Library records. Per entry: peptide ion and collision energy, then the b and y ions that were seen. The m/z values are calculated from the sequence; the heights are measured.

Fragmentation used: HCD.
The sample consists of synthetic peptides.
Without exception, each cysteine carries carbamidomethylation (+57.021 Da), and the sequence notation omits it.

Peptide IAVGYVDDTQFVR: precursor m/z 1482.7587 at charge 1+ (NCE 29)
175.119 <1684> = y1
274.187 <193> = y2
421.256 <454> = y3
504.282 <323> = b5
549.314 <432> = y4
603.350 <287> = b6
650.362 <9999> = y5
765.389 <7236> = y6
833.404 <230> = b8
880.416 <291> = y7
934.452 <290> = b9
979.484 <251> = y8
1062.510 <419> = b10
1142.548 <199> = y9
1199.569 <264> = y10
1209.579 <407> = b11
1298.638 <303> = y11
1308.647 <475> = b12

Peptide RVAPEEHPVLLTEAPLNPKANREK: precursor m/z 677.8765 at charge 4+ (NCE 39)
147.113 <2234> = y1
276.155 <227> = y2
327.214 <807> = b3
373.219 <532> = y6(2+)
410.209 <6801> = b7(2+)
421.746 <3022> = y7(2+)
432.257 <536> = y3
458.735 <2527> = b8(2+)
478.767 <977> = y8(2+)
508.270 <6962> = b9(2+)
546.299 <819> = y4
553.309 <2915> = b5
564.812 <8759> = b10(2+)
565.325 <3828> = y15(3+)
583.836 <1689> = y10(2+)
598.348 <286> = y16(3+)
617.337 <4609> = y5
619.354 <1094> = y11(2+)
621.354 <2976> = b11(2+)
655.358 <821> = b18(3+)
671.878 <564> = b12(2+)
682.352 <9999> = b6
683.875 <404> = y12(2+)
734.399 <891> = y13(2+)
736.399 <1824> = b13(2+)
745.432 <1586> = y6
771.917 <1570> = b14(2+)
790.941 <538> = y14(2+)
819.411 <7265> = b7
842.484 <7763> = y7
847.483 <695> = y15(2+)
956.527 <2466> = y8
1015.532 <546> = b9
1069.611 <1028> = y9
1128.616 <357> = b10
1166.664 <3440> = y10
1237.701 <823> = y11
1366.744 <481> = y12
1467.791 <478> = y13
1580.875 <291> = y14

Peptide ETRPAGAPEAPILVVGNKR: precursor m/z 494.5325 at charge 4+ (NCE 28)
175.119 <180> = y1
231.098 <31> = b2
237.643 <73> = y4(2+)
287.177 <382> = y5(2+)
303.214 <33> = y2
306.659 <82> = b6(2+)
332.550 <479> = y9(3+)
336.711 <308> = y6(2+)
342.177 <525> = b7(2+)
356.229 <91> = y10(3+)
387.199 <137> = b3
390.704 <138> = b8(2+)
393.253 <270> = y7(2+)
417.257 <115> = y3
431.594 <9999> = y12(3+)
449.795 <148> = y8(2+)
474.278 <1274> = y4
474.281 <1274> = y14(3+)
484.251 <127> = b4
490.743 <235> = b10(2+)
498.322 <2602> = y9(2+)
533.840 <2185> = y10(2+)
539.270 <141> = b11(2+)
555.289 <131> = b5
573.347 <1575> = y5
582.344 <179> = y17(3+)
595.812 <85> = b12(2+)
598.362 <1463> = y11(2+)
612.310 <1516> = b6
616.027 <140> = y18(3+)
646.888 <4614> = y12(2+)
652.354 <58> = b13(2+)
672.415 <867> = y6
683.347 <3510> = b7
785.499 <515> = y7
898.583 <96> = y8
909.442 <121> = b9
980.480 <82> = b10
995.636 <463> = y9
1066.673 <96> = y10

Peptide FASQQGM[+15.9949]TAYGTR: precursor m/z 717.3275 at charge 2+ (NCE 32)
175.119 <2749> = y1
219.113 <6508> = b2
276.167 <731> = y2
306.145 <1005> = b3
333.188 <5268> = y3
434.203 <702> = b4
496.251 <4919> = y4
562.262 <757> = b5
567.289 <3320> = y5
668.336 <4502> = y6
815.372 <1517> = y7
872.393 <9999> = y8
1000.452 <7641> = y9
1128.510 <1010> = y10
1215.542 <2385> = y11

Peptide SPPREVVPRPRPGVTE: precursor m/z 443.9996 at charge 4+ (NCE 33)
148.060 <866> = y1
185.092 <284> = b2
249.108 <218> = y2
378.206 <37> = y7(2+)
475.941 <78> = b13(3+)
497.951 <132> = y13(3+)
504.783 <301> = y9(2+)
508.963 <105> = b14(3+)
530.302 <9999> = y14(3+)
542.646 <125> = b15(3+)
554.317 <82> = y10(2+)
562.653 <2749> = y15(3+)
603.851 <158> = y11(2+)
668.373 <201> = y12(2+)
713.407 <90> = b13(2+)
755.405 <230> = y7

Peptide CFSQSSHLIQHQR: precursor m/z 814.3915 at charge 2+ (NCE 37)
175.119 <7709> = y1
303.178 <3813> = y2
308.106 <7240> = b2
395.138 <4836> = b3
440.236 <6825> = y3
553.297 <1490> = y9(2+)
568.295 <9525> = y4
681.379 <8920> = y5
794.463 <9999> = y6
931.522 <5351> = y7
947.404 <1554> = b8
1018.554 <5078> = y8
1105.586 <8549> = y9
1320.677 <3947> = y11

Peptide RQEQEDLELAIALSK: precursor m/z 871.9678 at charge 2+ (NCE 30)
147.113 <1454> = y1
234.145 <4960> = y2
347.229 <2788> = y3
414.210 <552> = b3
418.266 <3862> = y4
450.215 <370> = b7(2+)
514.736 <2381> = b8(2+)
531.350 <1260> = y5
542.268 <386> = b4
571.278 <6210> = b9(2+)
602.387 <802> = y6
606.796 <9999> = b10(2+)
663.338 <2593> = b11(2+)
671.311 <494> = b5
698.857 <1825> = b12(2+)
715.471 <607> = y7
786.338 <2376> = b6
798.915 <186> = b14(2+)
899.422 <850> = b7
957.598 <806> = y9
1028.464 <4919> = b8
1072.625 <201> = y10
1141.548 <1616> = b9
1212.585 <6537> = b10
1325.670 <2912> = b11
1329.726 <354> = y12
1396.707 <3642> = b12
1509.791 <2683> = b13
1596.823 <881> = b14

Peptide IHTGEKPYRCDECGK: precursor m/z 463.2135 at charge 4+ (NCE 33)
147.113 <471> = y1
204.134 <712> = y2
251.150 <2973> = b2
352.198 <359> = b3
364.165 <867> = y3
395.499 <2217> = y9(3+)
409.219 <153> = b4
414.873 <37> = b10(3+)
438.197 <205> = y10(3+)
462.687 <287> = y7(2+)
481.211 <35> = y11(3+)
493.208 <685> = y4
496.230 <95> = b12(3+)
500.219 <588> = y12(3+)
533.901 <2849> = y13(3+)
538.262 <561> = b5
544.218 <1941> = y8(2+)
549.573 <79> = b13(3+)
568.580 <225> = b14(3+)
579.587 <2391> = y14(3+)
592.745 <9999> = y9(2+)
608.234 <118> = y5
656.792 <818> = y10(2+)
666.357 <103> = b6
679.320 <58> = b11(2+)
721.314 <230> = y11(2+)
749.824 <1046> = y12(2+)
768.265 <170> = y6
800.348 <872> = y13(2+)
924.366 <82> = y7
1087.430 <87> = y8
1184.482 <278> = y9